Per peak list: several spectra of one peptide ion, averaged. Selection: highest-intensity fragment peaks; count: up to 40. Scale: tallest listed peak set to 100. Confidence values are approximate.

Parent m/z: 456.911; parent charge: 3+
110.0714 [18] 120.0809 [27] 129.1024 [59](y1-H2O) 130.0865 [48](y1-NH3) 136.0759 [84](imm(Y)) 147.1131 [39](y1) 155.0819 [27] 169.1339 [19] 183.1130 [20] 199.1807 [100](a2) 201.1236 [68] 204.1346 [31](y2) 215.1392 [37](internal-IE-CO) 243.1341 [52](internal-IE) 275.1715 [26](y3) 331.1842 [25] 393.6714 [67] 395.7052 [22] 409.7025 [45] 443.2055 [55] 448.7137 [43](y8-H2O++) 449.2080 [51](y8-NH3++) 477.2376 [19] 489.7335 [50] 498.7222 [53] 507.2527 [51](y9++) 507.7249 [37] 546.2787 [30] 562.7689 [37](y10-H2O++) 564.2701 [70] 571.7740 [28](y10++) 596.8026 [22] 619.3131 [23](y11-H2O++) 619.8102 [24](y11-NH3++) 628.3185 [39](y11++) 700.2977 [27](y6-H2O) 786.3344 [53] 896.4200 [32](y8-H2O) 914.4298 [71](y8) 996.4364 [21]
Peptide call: LIEVPVEYIAGK, carrying a potassium ion in place of a proton (+37.956 Da) at an undetermined site - very strong
Protein: DNA-directed RNA polymerase subunit beta (rpoB, P0A8V2); Protein's organism: Escherichia coli

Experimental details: Source organism: Escherichia coli. Fragmentation method: HCD.